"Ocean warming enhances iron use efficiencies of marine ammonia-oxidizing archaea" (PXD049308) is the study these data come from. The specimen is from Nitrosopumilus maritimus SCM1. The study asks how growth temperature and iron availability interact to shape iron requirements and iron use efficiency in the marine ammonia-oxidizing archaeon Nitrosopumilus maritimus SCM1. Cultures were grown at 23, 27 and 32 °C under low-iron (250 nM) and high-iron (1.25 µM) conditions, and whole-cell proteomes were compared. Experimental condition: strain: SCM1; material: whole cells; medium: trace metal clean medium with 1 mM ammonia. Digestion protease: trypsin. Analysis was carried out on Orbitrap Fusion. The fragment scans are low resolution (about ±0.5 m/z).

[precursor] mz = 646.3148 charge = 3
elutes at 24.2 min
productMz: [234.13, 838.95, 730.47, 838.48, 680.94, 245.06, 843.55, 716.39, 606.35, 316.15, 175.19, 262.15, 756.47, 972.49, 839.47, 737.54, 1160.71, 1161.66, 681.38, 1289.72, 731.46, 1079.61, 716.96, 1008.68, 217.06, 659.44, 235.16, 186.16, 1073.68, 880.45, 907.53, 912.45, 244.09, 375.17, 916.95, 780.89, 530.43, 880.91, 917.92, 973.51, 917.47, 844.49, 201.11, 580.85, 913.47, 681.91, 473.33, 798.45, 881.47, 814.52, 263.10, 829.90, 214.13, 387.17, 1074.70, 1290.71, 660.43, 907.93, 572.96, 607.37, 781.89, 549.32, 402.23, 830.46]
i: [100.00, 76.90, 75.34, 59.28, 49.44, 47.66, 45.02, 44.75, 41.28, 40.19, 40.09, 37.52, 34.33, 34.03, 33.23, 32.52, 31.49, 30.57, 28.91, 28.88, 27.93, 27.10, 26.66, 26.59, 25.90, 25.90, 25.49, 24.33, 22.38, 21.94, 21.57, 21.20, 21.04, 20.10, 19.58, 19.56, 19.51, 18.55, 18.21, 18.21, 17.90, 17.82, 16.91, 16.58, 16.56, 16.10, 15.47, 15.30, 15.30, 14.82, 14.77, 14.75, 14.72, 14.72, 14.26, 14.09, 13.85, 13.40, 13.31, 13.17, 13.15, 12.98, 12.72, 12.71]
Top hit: NFDEAAESTEIAELNKR
Confidence in the match: 99%
PTMs: none
Formula: C81H129N23O32
Calculated monoisotopic mass: 1935.9174 Da
Error: +2.7 ppm
Share of listed intensity explained: 46%
Bond coverage: 13 of 16
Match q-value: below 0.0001
From protein: Helicase HerA central domain-containing protein (Nmar_1243, A9A1G0)
Species: Nitrosopumilus maritimus
Fragment assignments:
| m/z | ion |
|---|---|
| 234.13 | a2 |
| 730.47 | y6 |
| 838.48 | y15 2+ |
| 680.94 | y12 2+ |
| 843.55 | y7 |
| 716.39 | y13 2+ |
| 175.19 | y1 |
| 262.15 | b2 |
| 972.49 | y8 |
| 1160.71 | y10 |
| 1289.72 | y11 |
| 731.46 | y6 13C |
| 659.44 | y5 |
| 1073.68 | y9 |
| 244.09 | b2-H2O |
| 780.89 | y14 2+ |
| 530.43 | y4 |
| 973.51 | y8 13C |
| 844.49 | y7 13C |
| 580.85 | y10 2+ |
| 1074.70 | y9 13C |
| 1290.71 | y11 13C |
| 660.43 | y5 13C |
| 549.32 | a5 |